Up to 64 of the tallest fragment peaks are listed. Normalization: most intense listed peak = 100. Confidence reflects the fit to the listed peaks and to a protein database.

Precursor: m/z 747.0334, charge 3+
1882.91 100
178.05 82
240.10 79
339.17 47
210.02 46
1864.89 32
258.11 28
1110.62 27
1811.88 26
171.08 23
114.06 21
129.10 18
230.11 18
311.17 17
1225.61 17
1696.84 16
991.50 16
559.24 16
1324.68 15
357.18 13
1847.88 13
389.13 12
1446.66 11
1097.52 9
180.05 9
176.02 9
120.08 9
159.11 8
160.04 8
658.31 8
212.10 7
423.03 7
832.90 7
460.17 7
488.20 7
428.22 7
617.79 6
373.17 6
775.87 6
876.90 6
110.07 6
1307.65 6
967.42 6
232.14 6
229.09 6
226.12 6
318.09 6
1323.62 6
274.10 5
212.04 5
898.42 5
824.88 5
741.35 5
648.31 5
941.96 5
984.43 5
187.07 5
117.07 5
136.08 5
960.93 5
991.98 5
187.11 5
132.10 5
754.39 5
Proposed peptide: [Acetyl]-AGSVADSDAVVKLDDGHLNNSL (99%)
Matched intensity: 59%
Bonds covered: 12 of 21
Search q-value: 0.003
Observed mass: 2238.078 Da
Order taken from the database: S7-V10, G16-S21
Ions assigned:
| m/z | ion |
|---|---|
| 110.07 | imm(H) |
| 114.06 | b1 |
| 132.10 | y1 |
| 159.11 | int(SV-CO) |
| 171.08 | b2 |
| 187.07 | int(AD) |
| 187.11 | int(SV) |
| 229.09 | int(NN) |
| 230.11 | a3 |
| 240.10 | b3-H2O |
| 258.11 | b3 |
| 274.10 | int(ADS) |
| 318.09 | int(DSD) |
| 339.17 | b4-H2O |
| 357.18 | b4 |
| 373.17 | int(SVAD) |
| 389.13 | int(ADSD) |
| 428.22 | b5 |
| 741.35 | precursor-NH3^3 |
| 754.39 | y7 |
| 941.96 | y18^2 |
| 967.42 | y9-NH3 |
| 984.43 | y9 |
| 991.50 | y19^2 |
| 1097.52 | y10 |
| 1225.61 | y11 |
| 1307.65 | y12-NH3 |
| 1324.68 | y12 |
| 1696.84 | y16 |
| 1811.88 | y17 |
| 1864.89 | y18-H2O |
| 1882.91 | y18 |

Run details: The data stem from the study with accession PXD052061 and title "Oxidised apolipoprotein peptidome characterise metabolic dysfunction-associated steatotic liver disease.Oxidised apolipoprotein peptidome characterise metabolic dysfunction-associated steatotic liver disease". Sample: Homo sapiens. Serum extracted with two acetonitrile-based methods (low molecular weight proteomics with trypsin digestion; endogenous peptidomics); untargeted LC-MS/MS on Q Exactive, label free, analysed with PEAKS. Recorded for this sample: material: serum. Protease digestion: not performed. Instrument of acquisition: Q Exactive.